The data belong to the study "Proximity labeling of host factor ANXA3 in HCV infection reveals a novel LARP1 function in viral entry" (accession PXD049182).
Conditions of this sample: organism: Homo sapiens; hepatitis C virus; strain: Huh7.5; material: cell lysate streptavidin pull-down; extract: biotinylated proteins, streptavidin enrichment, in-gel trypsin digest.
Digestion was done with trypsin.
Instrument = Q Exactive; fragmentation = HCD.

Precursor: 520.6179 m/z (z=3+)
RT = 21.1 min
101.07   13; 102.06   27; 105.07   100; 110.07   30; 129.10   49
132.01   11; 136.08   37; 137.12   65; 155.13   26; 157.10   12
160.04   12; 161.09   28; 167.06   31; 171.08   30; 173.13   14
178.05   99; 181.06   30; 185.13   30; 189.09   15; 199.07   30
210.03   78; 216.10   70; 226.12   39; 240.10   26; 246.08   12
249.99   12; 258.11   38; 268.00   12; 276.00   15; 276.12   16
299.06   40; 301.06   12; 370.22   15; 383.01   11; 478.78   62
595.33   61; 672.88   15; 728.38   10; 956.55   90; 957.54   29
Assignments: 101.07 is imm Q | 137.12 is y1-H2O | 155.13 is y1 | 199.07 is b2-NH3 | 216.10 is b2 | 258.11 is internal TSS-H2O | 276.12 is internal TSS | 370.22 is y3 | 478.78 is y8++ | 595.33 is y5 | 672.88 is y12++ | 956.55 is y8
Likeliest peptide: SQTSSIPQK[Label:13C(6)15N(2)]PQTNK[Label:13C(6)15N(2)], high, 85%
Mods: a heavy SILAC label on K9 and a heavy SILAC label on K14 | Chemical formula: C52[13C]12H110N16[15N]4O24 | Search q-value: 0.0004 | Protein match: Ubiquitin-associated protein 2-like (UBAP2L, Q14157) | Neutral mass: 1558.832 Da | Residues the ladder does not order: S1-Q2, T3-I6, P7-K9, P10-Q11, T12-N13